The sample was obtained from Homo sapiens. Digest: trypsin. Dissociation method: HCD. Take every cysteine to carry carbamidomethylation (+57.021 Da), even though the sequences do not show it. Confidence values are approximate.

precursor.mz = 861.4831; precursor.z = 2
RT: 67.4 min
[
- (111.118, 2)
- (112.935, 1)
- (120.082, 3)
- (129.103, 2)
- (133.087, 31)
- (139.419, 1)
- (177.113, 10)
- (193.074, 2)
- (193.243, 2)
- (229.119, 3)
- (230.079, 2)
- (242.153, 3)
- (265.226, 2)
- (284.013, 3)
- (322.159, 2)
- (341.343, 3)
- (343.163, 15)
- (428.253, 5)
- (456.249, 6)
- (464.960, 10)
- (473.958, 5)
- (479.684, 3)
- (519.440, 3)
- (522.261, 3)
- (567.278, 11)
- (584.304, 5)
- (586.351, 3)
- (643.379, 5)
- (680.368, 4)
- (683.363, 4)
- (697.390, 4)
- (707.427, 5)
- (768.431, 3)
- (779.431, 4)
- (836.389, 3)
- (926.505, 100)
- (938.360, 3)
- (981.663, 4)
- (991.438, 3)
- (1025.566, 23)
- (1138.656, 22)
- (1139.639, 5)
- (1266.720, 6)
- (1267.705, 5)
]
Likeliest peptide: LDNLQLVPWGWRPK
How sure: 0.99
Also possible: none found
Modifications: none; Explained intensity: 64%; Protein: Zinc finger MYND domain-containing protein 19 (ZMYND19, Q96E35); Measured neutral mass: 1720.952 Da; Order not fixed by the main ion series: L1-D2, P8-W9, W11-K14
Fragment annotation: [(129.103, "y1-H2O"), (229.119, "b2"), (230.079, "internal DN"), (242.153, "internal LQ"), (343.163, "b3"), (428.253, "a4"), (456.249, "b4"), (567.278, "b5-NH3"), (584.304, "b5"), (586.351, "y4"), (643.379, "y5"), (680.368, "b6-NH3"), (697.390, "b6"), (779.431, "b7-NH3"), (926.505, "y7"), (1025.566, "y8"), (1138.656, "y9"), (1266.720, "y10")]